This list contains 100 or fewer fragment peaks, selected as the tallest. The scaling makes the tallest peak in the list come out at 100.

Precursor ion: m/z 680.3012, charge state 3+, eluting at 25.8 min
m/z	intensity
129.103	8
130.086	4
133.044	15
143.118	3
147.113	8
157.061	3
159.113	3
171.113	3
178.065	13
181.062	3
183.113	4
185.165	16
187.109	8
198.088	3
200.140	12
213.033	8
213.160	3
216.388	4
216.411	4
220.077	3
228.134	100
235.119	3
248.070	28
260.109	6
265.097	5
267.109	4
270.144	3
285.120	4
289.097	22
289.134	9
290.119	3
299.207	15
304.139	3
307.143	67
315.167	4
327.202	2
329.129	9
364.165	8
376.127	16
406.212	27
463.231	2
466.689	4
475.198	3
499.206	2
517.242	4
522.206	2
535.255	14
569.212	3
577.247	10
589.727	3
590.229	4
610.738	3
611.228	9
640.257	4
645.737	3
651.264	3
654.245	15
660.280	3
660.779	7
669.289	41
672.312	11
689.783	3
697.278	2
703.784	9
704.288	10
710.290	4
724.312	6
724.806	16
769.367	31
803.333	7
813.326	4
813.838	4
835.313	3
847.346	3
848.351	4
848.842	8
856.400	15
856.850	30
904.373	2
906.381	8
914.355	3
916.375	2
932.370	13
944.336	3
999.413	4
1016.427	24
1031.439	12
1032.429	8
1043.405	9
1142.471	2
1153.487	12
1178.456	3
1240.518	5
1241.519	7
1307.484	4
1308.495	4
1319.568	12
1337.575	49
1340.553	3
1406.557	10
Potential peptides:
1. GGLVSC[Carbamidomethyl]QPSHC[Carbamidomethyl]SPHEVC[Carbamidomethyl]K | high, 99%
Modifications: carbamidomethylation on C6, carbamidomethylation on C11 and carbamidomethylation on C17
Chemical formula: C82H131N27O28S3
Calculated monoisotopic mass: 2037.8819 Da
Explained intensity: 71%
Cleavages seen: 13 of 17
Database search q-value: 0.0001
Source protein: Mucin-2 (Fcgbpl1, E9PVG8)
Location: 801-818
Identified fragments: 147.113 [y1], 307.143 [y2], 406.212 [y3], 535.255 [y4], 672.312 [y5], 769.367 [y6], 856.400 [y7], 1016.427 [y8], 1153.487 [y9], 577.247 [y9^2+], 1240.518 [y10], 1337.575 [y11], 669.289 [y11^2+], 856.850 [y14^2+], 906.381 [y15^2+], 228.134 [b3], 327.202 [b4], 129.103 [y1-H2O], 130.086 [y1-NH3], 289.134 [y2-H2O], 290.119 [y2-NH3], 517.242 [y4-H2O], 1319.568 [y11-H2O], 660.280 [y11-H2O^2+], 660.779 [y11-NH3^2+], 724.312 [y12-H2O^2+], 724.806 [y12-NH3^2+], 200.140 [a3], 299.207 [a4], 143.118 [internal GL-CO], 159.113 [internal VS-CO], 171.113 [internal GL], 185.165 [internal LV-CO], 187.109 [internal VS], 213.160 [internal LV], 220.077 [internal SC[Carbamidomethyl]-CO], 235.119 [internal PH], 248.070 [internal SC[Carbamidomethyl]], 267.109 [internal HE], 289.097 [internal C[Carbamidomethyl]Q], 376.127 [internal SC[Carbamidomethyl]Q], 463.231 [internal PHEV], 475.198 [internal VSC[Carbamidomethyl]Q], 569.212 [internal PSHC[Carbamidomethyl]S], 133.044 [immonium C(cam)], 1241.519 [y10 M+1]

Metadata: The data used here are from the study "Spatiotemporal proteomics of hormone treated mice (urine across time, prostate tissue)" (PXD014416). Sample origin: Mus musculus. The sample: material: prostate; treatment: untreated; time: 8 weeks. Enzyme: trypsin. Fragment spectra were generated by HCD and measured on Q Exactive.